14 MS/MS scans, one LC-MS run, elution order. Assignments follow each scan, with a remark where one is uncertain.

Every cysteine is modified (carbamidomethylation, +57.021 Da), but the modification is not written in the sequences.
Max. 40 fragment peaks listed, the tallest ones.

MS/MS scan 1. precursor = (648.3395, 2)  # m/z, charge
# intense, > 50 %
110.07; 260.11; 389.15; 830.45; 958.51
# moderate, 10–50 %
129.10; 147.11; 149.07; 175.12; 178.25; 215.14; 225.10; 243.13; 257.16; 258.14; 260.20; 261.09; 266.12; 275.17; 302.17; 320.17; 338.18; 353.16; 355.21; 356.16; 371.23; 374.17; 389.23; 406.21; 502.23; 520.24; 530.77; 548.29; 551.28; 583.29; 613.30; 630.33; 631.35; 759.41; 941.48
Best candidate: ISHQAQNQLTR
Confidence: 0.90
Annotation: 110.07 [H immonium] | 175.12 [y1+] | 320.17 [b3-H2O+] | 338.18 [b3+] | 353.16 [internal SHQ] | 548.29 [y9++] | 583.29 [y10-NH3++] | 631.35 [y5+] | 759.41 [y6+] | 830.45 [y7+] | 941.48 [y8-NH3+] | 958.51 [y8+]

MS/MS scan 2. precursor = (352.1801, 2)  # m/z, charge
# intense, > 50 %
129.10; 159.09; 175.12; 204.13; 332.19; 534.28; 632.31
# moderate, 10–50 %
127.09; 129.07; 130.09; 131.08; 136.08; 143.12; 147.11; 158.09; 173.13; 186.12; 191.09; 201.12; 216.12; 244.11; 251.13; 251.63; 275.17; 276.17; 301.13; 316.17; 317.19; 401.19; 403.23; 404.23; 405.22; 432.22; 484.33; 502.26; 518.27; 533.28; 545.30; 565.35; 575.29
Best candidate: unknown

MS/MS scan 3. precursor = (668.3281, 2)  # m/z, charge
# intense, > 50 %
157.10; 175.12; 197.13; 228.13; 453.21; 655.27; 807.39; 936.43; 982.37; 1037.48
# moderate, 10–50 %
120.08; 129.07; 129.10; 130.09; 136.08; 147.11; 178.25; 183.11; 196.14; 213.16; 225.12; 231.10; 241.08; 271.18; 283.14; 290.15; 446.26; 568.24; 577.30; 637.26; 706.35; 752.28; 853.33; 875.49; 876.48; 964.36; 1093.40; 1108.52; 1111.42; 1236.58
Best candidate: VGAATETEMK[Acetyl]EK
Confidence: 0.90
Annotation: 129.10 [a2+] | 130.09 [y1-NH3+] | 147.11 [y1+] | 157.10 [b2+] | 228.13 [b3+] | 446.26 [y3+] | 577.30 [y4+] | 706.35 [y5+] | 807.39 [y6+] | 936.43 [y7+] | 1037.48 [y8+] | 1108.52 [y9+] | 1236.58 [y11+]

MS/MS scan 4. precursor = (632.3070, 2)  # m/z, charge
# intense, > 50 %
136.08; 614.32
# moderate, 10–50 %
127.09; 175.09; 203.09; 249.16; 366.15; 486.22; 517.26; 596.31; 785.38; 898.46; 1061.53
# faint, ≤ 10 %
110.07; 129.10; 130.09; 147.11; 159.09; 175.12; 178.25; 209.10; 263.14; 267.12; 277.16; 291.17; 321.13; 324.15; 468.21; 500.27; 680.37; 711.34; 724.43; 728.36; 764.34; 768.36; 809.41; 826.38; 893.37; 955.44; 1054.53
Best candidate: AMYLGNPPEGSK
Confidence: 0.99
Annotation: 129.10 [y1-H2O+] | 130.09 [y1-NH3+] | 136.08 [Y immonium] | 147.11 [y1+] | 175.09 [a2+] | 203.09 [b2+] | 249.16 [internal YL-CO] | 277.16 [internal YL] | 291.17 [y3+] | 324.15 [internal PPE] | 366.15 [b3+] | 468.21 [internal PPEGS] | 517.26 [y5+] | 596.31 [y6-H2O+] | 614.32 [y6+] | 728.36 [y7+] | 768.36 [y8-NH3+] | 785.38 [y8+] | 898.46 [y9+] | 955.44 [b9-H2O+] | 1061.53 [y10+]

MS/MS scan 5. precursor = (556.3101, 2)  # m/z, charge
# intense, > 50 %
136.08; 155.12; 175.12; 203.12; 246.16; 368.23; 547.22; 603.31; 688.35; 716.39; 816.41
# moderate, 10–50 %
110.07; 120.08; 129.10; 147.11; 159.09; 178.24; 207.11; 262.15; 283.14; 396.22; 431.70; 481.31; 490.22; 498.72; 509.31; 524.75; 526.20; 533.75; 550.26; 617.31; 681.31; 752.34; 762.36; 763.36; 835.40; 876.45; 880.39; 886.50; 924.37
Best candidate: KN[Ammonia-loss]GIIIEDAR
Confidence: 0.70
Annotation: 175.12 [y1+] | 246.16 [y2+] | 283.14 [b3+] | 368.23 [a4+] | 396.22 [b4+] | 481.31 [a5+] | 490.22 [y4+] | 509.31 [b5+] | 603.31 [y5+] | 716.39 [y6+] | 886.50 [y8+]

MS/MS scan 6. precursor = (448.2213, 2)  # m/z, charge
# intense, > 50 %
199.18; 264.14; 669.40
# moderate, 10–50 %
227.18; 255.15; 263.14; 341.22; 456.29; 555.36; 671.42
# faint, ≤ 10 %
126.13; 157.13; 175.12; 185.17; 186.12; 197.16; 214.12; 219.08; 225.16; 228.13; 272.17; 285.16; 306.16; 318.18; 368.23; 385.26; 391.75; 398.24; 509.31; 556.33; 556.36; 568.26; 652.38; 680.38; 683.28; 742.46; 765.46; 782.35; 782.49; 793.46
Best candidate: LVDFDMR
Confidence: 0.80
Annotation: 175.12 [y1+] | 185.17 [a2+] | 306.16 [y2+] | 568.26 [y4+] | 683.28 [y5+] | 782.35 [y6+]

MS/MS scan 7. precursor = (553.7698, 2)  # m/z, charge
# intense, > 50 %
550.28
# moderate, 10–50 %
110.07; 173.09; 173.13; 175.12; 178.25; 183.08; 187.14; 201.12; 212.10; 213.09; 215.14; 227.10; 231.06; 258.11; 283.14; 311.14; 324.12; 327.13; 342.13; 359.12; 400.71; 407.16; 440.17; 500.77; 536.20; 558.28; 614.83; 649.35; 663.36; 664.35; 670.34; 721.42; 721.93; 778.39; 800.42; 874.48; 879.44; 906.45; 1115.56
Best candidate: EAGAEVPFMR
Confidence: 0.99
Annotation: 173.09 [a2+] | 175.12 [y1+] | 183.08 [b2-H2O+] | 258.11 [b3+] | 311.14 [b4-H2O+] | 440.17 [b5-H2O+] | 550.28 [y4+] | 649.35 [y5+] | 778.39 [y6+] | 906.45 [y8+]

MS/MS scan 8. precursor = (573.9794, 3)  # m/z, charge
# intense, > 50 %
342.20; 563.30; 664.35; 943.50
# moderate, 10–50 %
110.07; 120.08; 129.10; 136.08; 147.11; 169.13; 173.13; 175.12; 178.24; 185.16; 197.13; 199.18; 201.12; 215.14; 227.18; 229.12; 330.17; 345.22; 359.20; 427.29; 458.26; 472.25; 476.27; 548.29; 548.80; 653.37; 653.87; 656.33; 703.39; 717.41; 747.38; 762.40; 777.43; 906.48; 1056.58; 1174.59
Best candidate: PVIVHGGGPEITSMLGR
Confidence: 0.99
Annotation: 110.07 [H immonium] | 169.13 [a2+] | 175.12 [y1+] | 197.13 [b2+] | 215.14 [internal IT] | 345.22 [y3+] | 359.20 [b8++] | 458.26 [y4-H2O+] | 472.25 [b10++] | 476.27 [y4+] | 563.30 [y5+] | 656.33 [y13++] | 664.35 [y6+] | 717.41 [b8+] | 762.40 [y15++] | 777.43 [y7+] | 943.50 [b10+] | 1056.58 [b11+] | 1174.59 [y12+]

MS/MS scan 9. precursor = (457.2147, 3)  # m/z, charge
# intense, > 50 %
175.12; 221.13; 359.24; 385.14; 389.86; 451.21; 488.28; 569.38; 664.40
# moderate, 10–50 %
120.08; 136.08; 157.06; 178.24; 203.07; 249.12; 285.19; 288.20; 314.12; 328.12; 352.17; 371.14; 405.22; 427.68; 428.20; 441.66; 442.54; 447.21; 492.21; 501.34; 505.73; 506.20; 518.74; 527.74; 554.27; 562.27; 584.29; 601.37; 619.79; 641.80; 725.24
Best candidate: SDLATENLEALR + a calcium ion in place of two protons (+37.947 Da) (site open)
Confidence: 0.90
Annotation: 175.12 [y1+] | 203.07 [b2+] | 288.20 [y2+] | 352.17 [y9+++] | 359.24 [y3+] | 389.86 [y10+++] | 428.20 [y11+++] | 451.21 [precursor-H2O+++] | 488.28 [y4+] | 518.74 [y9-H2O++] | 527.74 [y9++] | 584.29 [y10++] | 601.37 [y5+] | 641.80 [y11++]

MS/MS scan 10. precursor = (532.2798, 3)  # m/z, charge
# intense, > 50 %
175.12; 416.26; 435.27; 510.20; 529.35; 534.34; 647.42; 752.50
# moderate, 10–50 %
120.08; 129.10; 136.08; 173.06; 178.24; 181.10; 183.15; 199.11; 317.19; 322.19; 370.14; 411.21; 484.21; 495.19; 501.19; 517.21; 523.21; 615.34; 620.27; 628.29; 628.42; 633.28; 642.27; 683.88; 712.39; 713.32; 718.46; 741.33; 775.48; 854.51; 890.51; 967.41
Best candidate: NNEVYVPEVLVAAR with a sodium ion in place of a proton (+21.982 Da) (unlocalised)
Confidence: 0.90
Annotation: 136.08 [Y immonium] | 175.12 [y1+] | 317.19 [y3+] | 416.26 [y4+] | 529.35 [y5+] | 628.42 [y6+] | 683.88 [y12++] | 741.33 [b6+] | 854.51 [y8+] | 967.41 [b8+]

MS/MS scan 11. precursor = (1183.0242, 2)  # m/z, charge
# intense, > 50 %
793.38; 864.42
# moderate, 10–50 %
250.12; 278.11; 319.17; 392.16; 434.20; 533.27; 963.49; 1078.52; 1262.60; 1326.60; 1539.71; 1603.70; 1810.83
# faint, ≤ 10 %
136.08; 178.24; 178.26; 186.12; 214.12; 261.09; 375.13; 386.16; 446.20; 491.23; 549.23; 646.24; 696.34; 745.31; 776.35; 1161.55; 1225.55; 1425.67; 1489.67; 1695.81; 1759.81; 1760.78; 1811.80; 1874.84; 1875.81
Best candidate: NYNVN[Deamidated]GVNYTM[Oxidation]DVAPYVDSGR
Confidence: 0.90
Annotation: 136.08 [Y immonium] | 186.12 [internal NV-CO] | 214.12 [internal NV] | 250.12 [a2+] | 261.09 [b2-NH3+] | 278.11 [b2+] | 319.17 [y3+] | 375.13 [b3-NH3+] | 386.16 [internal NVN[Deamidated]G] | 392.16 [b3+] | 434.20 [y4+] | 491.23 [b4+] | 533.27 [y5+] | 646.24 [b6-NH3+] | 696.34 [y6+] | 745.31 [b7-NH3+] | 776.35 [y7-NH3+] | 793.38 [y7+] | 864.42 [y8+] | 963.49 [y9+] | 1078.52 [y10+] | 1161.55 [y11-CH4SO+] | 1225.55 [y11+] | 1262.60 [y12-CH4SO+] | 1326.60 [y12+] | 1425.67 [y13-CH4SO+] | 1489.67 [y13+] | 1539.71 [y14-CH4SO+] | 1603.70 [y14+] | 1695.81 [y16-CH4SO+] | 1810.83 [y17-CH4SO+] | 1874.84 [y17+]

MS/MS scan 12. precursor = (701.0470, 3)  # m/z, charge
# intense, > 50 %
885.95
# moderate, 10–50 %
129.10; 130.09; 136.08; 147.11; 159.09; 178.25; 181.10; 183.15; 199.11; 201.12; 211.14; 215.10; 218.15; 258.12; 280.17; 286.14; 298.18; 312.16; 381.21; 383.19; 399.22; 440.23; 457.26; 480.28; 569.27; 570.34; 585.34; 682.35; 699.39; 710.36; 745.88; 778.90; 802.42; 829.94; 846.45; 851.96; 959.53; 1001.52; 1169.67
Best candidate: VDAIVLAPTASAGIAPAVDLAK, carrying a calcium ion in place of two protons (+37.947 Da) at an undetermined site
Confidence: 0.40
Annotation: 129.10 [y1-H2O+] | 130.09 [y1-NH3+] | 147.11 [y1+] | 201.12 [y2-NH3+] | 215.10 [b2+] | 218.15 [y2+] | 286.14 [b3+] | 381.21 [b4-H2O+] | 399.22 [b4+] | 480.28 [b5-H2O+] | 710.36 [y15++] | 745.88 [y16++] | 802.42 [y17++] | 851.96 [y18++] | 1001.52 [y21++]

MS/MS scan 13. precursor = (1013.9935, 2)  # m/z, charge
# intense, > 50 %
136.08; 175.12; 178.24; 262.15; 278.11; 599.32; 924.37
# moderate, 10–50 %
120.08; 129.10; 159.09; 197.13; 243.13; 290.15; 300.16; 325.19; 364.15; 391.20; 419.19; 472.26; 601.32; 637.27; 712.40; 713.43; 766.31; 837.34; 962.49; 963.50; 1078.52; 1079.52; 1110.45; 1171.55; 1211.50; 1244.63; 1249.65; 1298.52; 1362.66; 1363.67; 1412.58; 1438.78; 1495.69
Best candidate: TFN[Deamidated]MGLGMLVVVEESDAGR via the M+1 peak
Confidence: 0.20
Also possible: RPDGYTGKAEDSYLEAPR via the M+2 peak - 0.15; TFNMGLGMLVVVEESDAGR via the M+2 peak - 0.05
Annotation (first sequence): 120.08 [F immonium] | 175.12 [y1+] | 364.15 [b3+]

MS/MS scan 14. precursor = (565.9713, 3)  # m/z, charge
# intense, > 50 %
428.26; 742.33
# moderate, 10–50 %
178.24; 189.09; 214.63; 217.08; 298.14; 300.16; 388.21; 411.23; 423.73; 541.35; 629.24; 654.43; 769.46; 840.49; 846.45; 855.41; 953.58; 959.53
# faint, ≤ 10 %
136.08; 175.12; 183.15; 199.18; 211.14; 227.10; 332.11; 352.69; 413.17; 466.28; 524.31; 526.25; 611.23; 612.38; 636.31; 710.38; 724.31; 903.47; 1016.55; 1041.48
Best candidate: SEDPEAIIADILPGVR via the M+1 peak
Confidence: 0.99
Annotation: 175.12 [y1+] | 183.15 [internal LP-CO] | 189.09 [a2+] | 211.14 [internal LP] | 214.63 [y4++] | 217.08 [b2+] | 227.10 [internal PE] | 298.14 [internal PEA] | 300.16 [internal IAD] | 332.11 [b3+] | 413.17 [internal DPEA] | 428.26 [y4+] | 524.31 [internal PEAII] | 541.35 [y5+] | 611.23 [b6-H2O+] | 629.24 [b6+] | 654.43 [y6+] | 724.31 [b7-H2O+] | 742.33 [b7+] | 769.46 [y7+] | 840.49 [y8+] | 855.41 [b8+] | 953.58 [y9+] | 1041.48 [b10+]

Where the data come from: Sample source (organism): Moorella thermoacetica ATCC 39073. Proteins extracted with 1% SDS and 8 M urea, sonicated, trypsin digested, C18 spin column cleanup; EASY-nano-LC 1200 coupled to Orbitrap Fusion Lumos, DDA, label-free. The protein sample was treated with trypsin for digestion. Fragment spectra were generated by HCD and measured on Orbitrap Fusion Lumos.